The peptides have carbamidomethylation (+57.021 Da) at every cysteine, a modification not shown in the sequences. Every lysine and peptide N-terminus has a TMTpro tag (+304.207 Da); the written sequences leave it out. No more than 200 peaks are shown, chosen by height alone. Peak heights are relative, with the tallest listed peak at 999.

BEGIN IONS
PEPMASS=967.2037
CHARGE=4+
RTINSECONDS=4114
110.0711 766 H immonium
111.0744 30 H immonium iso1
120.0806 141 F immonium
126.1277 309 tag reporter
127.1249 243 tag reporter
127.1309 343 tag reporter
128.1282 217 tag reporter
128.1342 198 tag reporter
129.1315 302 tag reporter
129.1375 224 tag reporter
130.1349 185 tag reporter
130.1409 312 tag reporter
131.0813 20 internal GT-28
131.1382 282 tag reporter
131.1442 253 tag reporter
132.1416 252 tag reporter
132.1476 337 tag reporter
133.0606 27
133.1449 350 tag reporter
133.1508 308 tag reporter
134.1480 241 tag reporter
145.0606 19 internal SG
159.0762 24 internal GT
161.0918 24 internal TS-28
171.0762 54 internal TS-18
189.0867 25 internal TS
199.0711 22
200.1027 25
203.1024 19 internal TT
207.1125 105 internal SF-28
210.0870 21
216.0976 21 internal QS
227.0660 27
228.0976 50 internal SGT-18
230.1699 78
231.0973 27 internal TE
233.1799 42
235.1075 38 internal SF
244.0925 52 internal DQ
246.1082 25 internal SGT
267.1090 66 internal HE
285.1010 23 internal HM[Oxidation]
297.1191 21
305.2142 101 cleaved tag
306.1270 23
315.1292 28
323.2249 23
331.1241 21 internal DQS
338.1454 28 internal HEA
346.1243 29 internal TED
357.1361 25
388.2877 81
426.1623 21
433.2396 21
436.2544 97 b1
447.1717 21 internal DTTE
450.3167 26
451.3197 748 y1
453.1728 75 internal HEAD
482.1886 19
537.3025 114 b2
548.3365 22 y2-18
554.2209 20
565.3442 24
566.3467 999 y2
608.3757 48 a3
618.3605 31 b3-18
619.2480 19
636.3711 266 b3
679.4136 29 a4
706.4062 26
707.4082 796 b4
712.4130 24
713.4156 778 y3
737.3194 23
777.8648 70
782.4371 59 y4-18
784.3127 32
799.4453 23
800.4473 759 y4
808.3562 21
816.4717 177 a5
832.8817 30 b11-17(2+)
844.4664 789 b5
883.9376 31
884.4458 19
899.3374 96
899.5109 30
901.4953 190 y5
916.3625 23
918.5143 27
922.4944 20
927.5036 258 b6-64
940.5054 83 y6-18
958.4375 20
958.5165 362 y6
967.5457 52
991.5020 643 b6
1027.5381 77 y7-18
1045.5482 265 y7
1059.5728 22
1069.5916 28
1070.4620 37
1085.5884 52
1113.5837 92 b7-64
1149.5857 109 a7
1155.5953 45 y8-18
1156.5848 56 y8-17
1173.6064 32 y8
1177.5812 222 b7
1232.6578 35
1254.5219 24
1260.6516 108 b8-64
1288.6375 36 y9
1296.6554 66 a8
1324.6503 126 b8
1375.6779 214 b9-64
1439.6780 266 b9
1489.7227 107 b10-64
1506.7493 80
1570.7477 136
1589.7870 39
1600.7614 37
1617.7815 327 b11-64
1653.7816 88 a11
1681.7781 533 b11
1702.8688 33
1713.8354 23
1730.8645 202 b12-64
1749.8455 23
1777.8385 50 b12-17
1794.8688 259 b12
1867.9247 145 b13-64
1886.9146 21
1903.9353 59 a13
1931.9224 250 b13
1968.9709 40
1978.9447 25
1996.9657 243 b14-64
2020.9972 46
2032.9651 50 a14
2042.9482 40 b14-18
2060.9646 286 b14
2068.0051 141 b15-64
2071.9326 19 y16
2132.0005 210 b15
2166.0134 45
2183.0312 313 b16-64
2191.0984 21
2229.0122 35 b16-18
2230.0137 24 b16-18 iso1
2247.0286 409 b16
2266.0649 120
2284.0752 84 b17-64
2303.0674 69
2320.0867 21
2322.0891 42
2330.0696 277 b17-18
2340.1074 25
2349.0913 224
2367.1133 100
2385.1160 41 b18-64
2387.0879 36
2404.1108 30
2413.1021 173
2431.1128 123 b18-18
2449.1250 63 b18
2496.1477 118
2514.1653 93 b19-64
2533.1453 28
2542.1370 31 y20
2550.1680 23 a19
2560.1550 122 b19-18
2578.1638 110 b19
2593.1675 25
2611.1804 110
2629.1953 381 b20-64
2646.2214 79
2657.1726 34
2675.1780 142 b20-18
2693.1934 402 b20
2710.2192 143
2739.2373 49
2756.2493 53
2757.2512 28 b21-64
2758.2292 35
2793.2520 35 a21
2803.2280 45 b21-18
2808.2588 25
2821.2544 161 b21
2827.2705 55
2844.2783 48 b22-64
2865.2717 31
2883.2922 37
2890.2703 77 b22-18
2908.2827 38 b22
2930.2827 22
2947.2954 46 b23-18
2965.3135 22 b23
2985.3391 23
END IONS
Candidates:
1. MTVAHM[Oxidation]WFDNQIHEADTTEDQSGTSFDK (prob. 99%)
PTMs: oxidation on M6 | Elemental formula: C154[13C]14H251N39[15N]4O57S2 | Backbone bonds with an ion: 25 of 27 | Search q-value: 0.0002 | Protein match: Sodium/potassium-transporting ATPase subunit alpha-3 (Atp1a3, P06687) | Organism: Rattus norvegicus | Observed mass: 3864.786 Da

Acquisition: Organism of origin: Rattus norvegicus. Conditions of this sample: material: hippocampus; time: young adult (8 weeks old at start); tmt mix: ethanol gavage and water gavage rats; fraction: 22. The proteins underwent trypsin digestion. Spectrometer: Q Exactive HF.